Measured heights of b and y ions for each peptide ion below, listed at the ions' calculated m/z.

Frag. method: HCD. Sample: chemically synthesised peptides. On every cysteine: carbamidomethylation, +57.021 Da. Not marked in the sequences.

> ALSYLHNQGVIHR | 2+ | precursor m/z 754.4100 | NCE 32
175.12	33	y1
185.13	27	b2
272.16	35	b3
312.18	21	y2
425.26	20	y3
435.22	15	b4
480.76	58	y8++
524.33	4	y4
537.30	19	y9++
548.31	4	b5
581.35	27	y5
618.83	20	y10++
662.35	31	y11++
667.35	4	b12++
685.37	12	b6
709.41	30	y6
718.89	8	y12++
799.41	7	b7
823.45	88	y7
927.47	6	b8
960.51	100	y8
984.49	3	b9
1073.60	35	y9
1083.56	9	b10
1196.64	6	b11
1236.66	10	y10
1323.69	15	y11
1333.70	4	b12

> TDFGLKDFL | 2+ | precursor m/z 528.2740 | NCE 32
132.10	64	y1
217.08	100	b2
279.17	10	y2
421.17	6	b4
522.29	37	y4
635.38	20	y5
692.40	57	y6
777.38	23	b7
839.47	53	y7
924.45	15	b8
954.49	9	y8

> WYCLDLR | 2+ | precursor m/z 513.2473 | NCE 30
175.12	8	y1
288.20	78	y2
338.68	2	y5++
350.15	7	b2
403.23	10	y3
420.21	1	y6++
510.18	4	b3
516.31	18	y4
676.34	100	y5
738.29	1	b5
839.41	67	y6

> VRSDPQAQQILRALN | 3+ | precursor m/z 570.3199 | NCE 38
133.06	21	y1
172.11	1	b3++
229.62	4	b4++
246.14	2	y2
256.18	3	b2
278.15	9	b5++
317.18	1	y3
342.18	17	b6++
343.21	1	b3
350.23	1	y6++
377.70	14	b7++
441.73	4	b8++
458.24	100	b4
473.28	11	y4
505.75	4	b9++
555.29	8	b5
562.30	1	b10++
586.37	32	y5
683.35	40	b6
696.89	17	b12++
699.45	26	y6
727.39	3	y13++
732.41	8	b13++
754.38	19	b7
788.95	3	b14++
827.51	23	y7
882.44	8	b8
955.57	7	y8
1010.50	6	b9
1026.61	3	y9
1123.59	1	b10

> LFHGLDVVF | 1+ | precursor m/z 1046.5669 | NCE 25
398.22	20	b3
455.24	11	b4
568.32	22	b5
683.35	37	b6
782.42	92	b7
786.41	27	y7
881.49	100	b8

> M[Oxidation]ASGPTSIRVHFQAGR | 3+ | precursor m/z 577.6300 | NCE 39
175.12	56	y1
219.08	40	b2
232.14	5	y2
303.18	5	y3
306.11	8	b3
431.24	15	y4
485.77	5	y8++
542.31	13	y9++
578.30	23	y5
585.83	30	y10++
636.35	35	y11++
684.88	38	y12++
713.39	80	y13++
715.36	22	y6
756.91	100	y14++
792.42	32	y15++
814.43	19	y7

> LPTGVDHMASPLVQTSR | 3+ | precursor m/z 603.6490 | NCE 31
175.12	7	y1
211.14	30	b2
246.13	3	y4++
262.15	5	y2
295.67	4	y5++
312.19	2	b3
360.69	16	b7++
363.20	18	y3
400.73	49	y7++
426.21	11	b8++
444.25	9	y8++
461.73	9	b9++
468.28	2	b5
491.26	58	y4
505.24	10	b10++
553.77	13	b11++
583.31	7	b6
590.33	77	y5
610.31	3	b12++
613.82	11	y11++
671.33	4	y12++
703.41	29	y6
720.37	24	b7
720.87	3	y13++
749.38	23	y14++
799.90	65	y15++
800.46	100	y7
848.43	48	y16++
851.41	5	b8
887.49	59	y8
922.45	5	b9
958.53	63	y9
1009.48	14	b10
1089.57	21	y10
1106.53	5	b11
1219.61	3	b12
1226.63	7	y11
1341.66	3	y12